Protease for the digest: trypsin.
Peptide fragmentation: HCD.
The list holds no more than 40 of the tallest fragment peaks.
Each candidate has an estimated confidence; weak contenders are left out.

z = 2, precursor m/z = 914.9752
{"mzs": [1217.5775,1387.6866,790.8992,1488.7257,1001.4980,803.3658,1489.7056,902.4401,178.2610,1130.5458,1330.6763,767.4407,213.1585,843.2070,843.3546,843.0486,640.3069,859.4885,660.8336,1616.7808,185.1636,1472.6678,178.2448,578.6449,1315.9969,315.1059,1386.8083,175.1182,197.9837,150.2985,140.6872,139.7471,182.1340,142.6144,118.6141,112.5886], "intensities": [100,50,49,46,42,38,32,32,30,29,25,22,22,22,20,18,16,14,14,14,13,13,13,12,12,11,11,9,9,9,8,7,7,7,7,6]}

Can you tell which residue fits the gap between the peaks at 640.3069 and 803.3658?
Here the gap is 163.0589, a match for tyrosine (Y) with its residue mass of 163.0633.

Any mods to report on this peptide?
No.

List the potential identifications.
  IVQTGISEVVYSQSYR (0.99)

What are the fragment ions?
175.1182 -> y1; 185.1636 -> a2; 213.1585 -> b2; 640.3069 -> y5; 803.3658 -> y6; 902.4401 -> y7; 1001.4980 -> y8; 1130.5458 -> y9; 1217.5775 -> y10; 1330.6763 -> y11; 1387.6866 -> y12; 1488.7257 -> y13; 1616.7808 -> y14

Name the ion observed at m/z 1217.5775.
You are looking at y10 at m/z 1217.5775, which corresponds to the last 10 residues (SEVVYSQSYR), charge 1+.

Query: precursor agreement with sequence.
Calculated m/z 914.9756 implies an error of -0.5 ppm.